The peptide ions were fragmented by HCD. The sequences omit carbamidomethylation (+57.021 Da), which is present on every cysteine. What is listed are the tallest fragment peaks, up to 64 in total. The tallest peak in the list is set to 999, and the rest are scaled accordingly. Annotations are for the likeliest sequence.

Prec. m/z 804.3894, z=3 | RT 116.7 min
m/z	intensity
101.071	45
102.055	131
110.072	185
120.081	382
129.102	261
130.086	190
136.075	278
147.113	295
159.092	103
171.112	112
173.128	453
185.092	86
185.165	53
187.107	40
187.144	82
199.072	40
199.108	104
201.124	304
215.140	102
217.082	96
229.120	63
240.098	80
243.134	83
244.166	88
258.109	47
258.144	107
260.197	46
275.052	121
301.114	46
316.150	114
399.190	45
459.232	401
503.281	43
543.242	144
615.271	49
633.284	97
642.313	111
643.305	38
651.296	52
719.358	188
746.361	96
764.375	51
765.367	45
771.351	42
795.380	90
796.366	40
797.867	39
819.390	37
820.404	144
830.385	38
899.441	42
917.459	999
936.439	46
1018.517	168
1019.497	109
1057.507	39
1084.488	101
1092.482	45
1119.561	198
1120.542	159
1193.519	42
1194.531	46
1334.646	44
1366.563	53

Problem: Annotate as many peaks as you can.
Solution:
y1+: 147.113
y4+: 503.281
y6+: 719.358
y7+: 820.404
y8+: 917.459
y8++: 459.232
y9+: 1018.517
y10+: 1119.561
b2+: 201.124
b3+: 316.150
b6+: 651.296
b7+: 764.375
b11+: 1193.519
y1-H2O+: 129.102
y1-NH3+: 130.086
y2-H2O+: 258.144
y8-H2O+: 899.441
b4-H2O+: 399.190
b6-H2O+: 633.284
b7-H2O+: 746.361
a2+: 173.128
internal TP-CO: 171.112
internal DT-H2O: 199.072
internal TP: 199.108
internal LE-CO: 215.140
internal DT: 217.082
internal LD: 229.120
internal EQ-H2O: 240.098
internal LE: 243.134
internal EQ: 258.109
internal QGD: 301.114
internal PTSEQ: 543.242
internal PTSEQV: 642.313
imm Q: 101.071
imm E: 102.055
imm F: 120.081
b11+ 13C: 1194.531

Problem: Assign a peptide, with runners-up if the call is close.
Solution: SLDTSFLEQGDVTTPTSEQVEK
Estimated probability: 0.99